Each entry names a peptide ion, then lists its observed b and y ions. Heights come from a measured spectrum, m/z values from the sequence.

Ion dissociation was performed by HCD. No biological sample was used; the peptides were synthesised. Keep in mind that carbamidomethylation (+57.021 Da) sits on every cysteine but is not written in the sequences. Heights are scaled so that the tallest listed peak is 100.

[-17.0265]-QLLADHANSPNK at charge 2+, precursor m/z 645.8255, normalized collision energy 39
1. (147.113,61%) <y1+>
2. (225.123,11%) <b2+>
3. (261.156,56%) <y2+>
4. (338.207,81%) <b3+>
5. (358.208,100%) <y3+>
6. (384.193,33%) <y7++>
7. (409.245,11%) <b4+>
8. (441.707,12%) <y8++>
9. (445.241,37%) <y4+>
10. (467.225,4%) <b9++>
11. (477.225,13%) <y9++>
12. (524.271,8%) <b5+>
13. (533.767,6%) <y10++>
14. (559.283,26%) <y5+>
15. (630.321,43%) <y6+>
16. (661.330,73%) <b6+>
17. (732.367,41%) <b7+>
18. (767.379,25%) <y7+>
19. (846.410,37%) <b8+>
20. (882.406,18%) <y8+>
21. (933.442,28%) <b9+>
22. (953.444,16%) <y9+>
23. (1030.495,1%) <b10+>
24. (1066.528,2%) <y10+>
25. (1144.538,3%) <b11+>

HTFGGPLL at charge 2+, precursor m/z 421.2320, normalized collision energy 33
1. (132.102,24%) <y1+>
2. (239.114,12%) <b2+>
3. (250.616,2%) <b5++>
4. (299.143,2%) <b6++>
5. (386.182,2%) <b3+>
6. (443.204,3%) <b4+>
7. (500.225,100%) <b5+>
8. (597.278,3%) <b6+>
9. (710.362,7%) <b7+>

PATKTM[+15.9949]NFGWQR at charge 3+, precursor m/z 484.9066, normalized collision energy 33
1. (169.097,16%) <b2+>
2. (175.119,17%) <y1+>
3. (270.145,4%) <b3+>
4. (303.178,13%) <y2+>
5. (323.665,3%) <b6++>
6. (347.177,3%) <y5++>
7. (380.687,1%) <b7++>
8. (398.240,3%) <b4+>
9. (454.221,1%) <b8++>
10. (489.257,18%) <y3+>
11. (499.287,1%) <b5+>
12. (546.278,100%) <y4+>
13. (592.287,19%) <y9++>
14. (642.811,25%) <y10++>
15. (646.323,25%) <b6+>
16. (678.330,38%) <y11++>
17. (693.347,34%) <y5+>
18. (760.366,3%) <b7+>
19. (807.390,21%) <y6+>
20. (954.425,8%) <y7+>
21. (1055.473,18%) <y8+>
22. (1183.568,1%) <y9+>

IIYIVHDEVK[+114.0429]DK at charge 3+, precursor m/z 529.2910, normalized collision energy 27
1. (147.113,1%) <y1+>
2. (227.175,9%) <b2+>
3. (262.140,1%) <y2+>
4. (390.239,2%) <b3+>
5. (492.741,9%) <y7++>
6. (504.278,2%) <y3+>
7. (542.275,13%) <y8++>
8. (598.817,8%) <y9++>
9. (680.349,100%) <y10++>
10. (732.389,1%) <y5+>
11. (736.891,22%) <y11++>
12. (847.416,6%) <y6+>
13. (984.474,7%) <y7+>
14. (1083.543,4%) <y8+>

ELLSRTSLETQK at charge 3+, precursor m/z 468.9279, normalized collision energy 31
1. (147.113,14%) <y1+>
2. (243.134,7%) <b2+>
3. (275.171,5%) <y2+>
4. (309.676,2%) <y5++>
5. (376.219,23%) <y3+>
6. (481.767,10%) <y8++>
7. (505.262,18%) <y4+>
8. (525.283,100%) <y9++>
9. (581.825,77%) <y10++>
10. (618.346,11%) <y5+>
11. (638.367,4%) <y11++>
12. (705.378,6%) <y6+>
13. (787.431,11%) <b7+>
14. (806.425,5%) <y7+>

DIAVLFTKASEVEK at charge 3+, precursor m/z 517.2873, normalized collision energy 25
1. (147.113,1%) <y1+>
2. (229.118,12%) <b2+>
3. (300.155,4%) <b3+>
4. (446.243,1%) <y8++>
5. (519.777,6%) <y9++>
6. (576.319,13%) <y10++>
7. (625.853,13%) <y11++>
8. (661.372,100%) <y12++>
9. (790.430,2%) <y7+>
10. (891.478,3%) <y8+>
11. (1038.547,2%) <y9+>

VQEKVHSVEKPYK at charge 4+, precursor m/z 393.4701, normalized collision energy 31
1. (147.113,48%) <y1+>
2. (204.118,31%) <y3++>
3. (222.127,5%) <y5+++>
4. (228.134,17%) <b2+>
5. (241.138,5%) <b6+++>
6. (310.176,30%) <y2+>
7. (329.847,6%) <y8+++>
8. (346.186,9%) <b9+++>
9. (382.221,20%) <y6++>
10. (404.719,5%) <b7++>
11. (405.568,4%) <y10+++>
12. (407.229,100%) <y3+>
13. (425.737,22%) <y7++>
14. (448.582,7%) <y11+++>
15. (485.272,67%) <b4+>
16. (494.267,35%) <y8++>
17. (535.324,19%) <y4+>
18. (543.801,9%) <y9++>
19. (607.848,7%) <y10++>
20. (664.366,38%) <y5+>
21. (763.435,16%) <y6+>
22. (808.431,4%) <b7+>
23. (850.467,32%) <y7+>
24. (987.526,3%) <y8+>

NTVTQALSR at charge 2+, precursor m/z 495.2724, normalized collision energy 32
1. (175.119,6%) <y1+>
2. (216.098,30%) <b2+>
3. (262.151,8%) <y2+>
4. (315.166,6%) <b3+>
5. (338.193,3%) <y6++>
6. (375.235,9%) <y3+>
7. (416.214,2%) <b4+>
8. (446.272,21%) <y4+>
9. (574.331,22%) <y5+>
10. (675.378,100%) <y6+>
11. (774.447,51%) <y7+>
12. (875.495,2%) <y8+>

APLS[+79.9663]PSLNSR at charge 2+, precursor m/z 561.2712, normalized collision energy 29
1. (169.097,30%) <b2+>
2. (175.119,10%) <y1+>
3. (262.151,4%) <y2+>
4. (282.181,6%) <b3+>
5. (337.185,3%) <y6++>
6. (376.194,7%) <y3+>
7. (449.180,3%) <b4+>
8. (489.278,6%) <y4+>
9. (525.753,87%) <y9++>
10. (576.310,11%) <y5+>
11. (673.363,100%) <y6+>
12. (840.361,20%) <y7+>
13. (953.445,12%) <y8+>

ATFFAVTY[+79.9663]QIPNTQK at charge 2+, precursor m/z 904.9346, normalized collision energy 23
1. (147.113,2%) <y1+>
2. (275.171,2%) <y2+>
3. (320.160,7%) <b3+>
4. (376.219,2%) <y3+>
5. (467.229,10%) <b4+>
6. (490.262,6%) <y4+>
7. (538.266,16%) <b5+>
8. (587.315,100%) <y5+>
9. (636.305,5%) <y10++>
10. (637.334,15%) <b6+>
11. (671.824,2%) <y11++>
12. (700.399,13%) <y6+>
13. (738.382,6%) <b7+>
14. (745.358,9%) <y12++>
15. (818.892,11%) <y13++>
16. (828.457,10%) <y7+>
17. (981.412,5%) <b8+>
18. (1071.487,19%) <y8+>
19. (1109.470,12%) <b9+>
20. (1172.535,56%) <y9+>
21. (1222.554,28%) <b10+>
22. (1271.603,36%) <y10+>
23. (1342.640,20%) <y11+>
24. (1489.709,5%) <y12+>
25. (1534.698,1%) <b13+>

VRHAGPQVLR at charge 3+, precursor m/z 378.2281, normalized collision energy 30
1. (175.119,64%) <y1+>
2. (197.121,22%) <b3++>
3. (232.640,20%) <b4++>
4. (256.177,28%) <b2+>
5. (261.151,33%) <b5++>
6. (288.203,35%) <y2+>
7. (306.695,45%) <y5++>
8. (309.677,6%) <b6++>
9. (335.206,6%) <y6++>
10. (373.706,18%) <b7++>
11. (387.271,73%) <y3+>
12. (393.236,69%) <b3+>
13. (464.273,17%) <b4+>
14. (515.330,73%) <y4+>
15. (517.304,14%) <y9++>
16. (521.294,100%) <b5+>
17. (612.383,42%) <y5+>
18. (669.404,26%) <y6+>
19. (740.441,8%) <y7+>
20. (746.406,6%) <b7+>

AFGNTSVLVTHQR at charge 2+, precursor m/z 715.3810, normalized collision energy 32
1. (175.119,12%) <y1+>
2. (219.113,24%) <b2+>
3. (276.134,6%) <b3+>
4. (303.178,14%) <y2+>
5. (377.222,2%) <y6++>
6. (390.177,3%) <b4+>
7. (440.236,24%) <y3+>
8. (470.272,2%) <y8++>
9. (491.225,7%) <b5+>
10. (520.796,5%) <y9++>
11. (541.284,79%) <y4+>
12. (577.817,2%) <y10++>
13. (606.328,17%) <y11++>
14. (640.353,58%) <y5+>
15. (677.325,2%) <b7+>
16. (753.437,100%) <y6+>
17. (852.505,50%) <y7+>
18. (939.537,84%) <y8+>
19. (1040.585,41%) <y9+>
20. (1154.628,8%) <y10+>
21. (1211.649,45%) <y11+>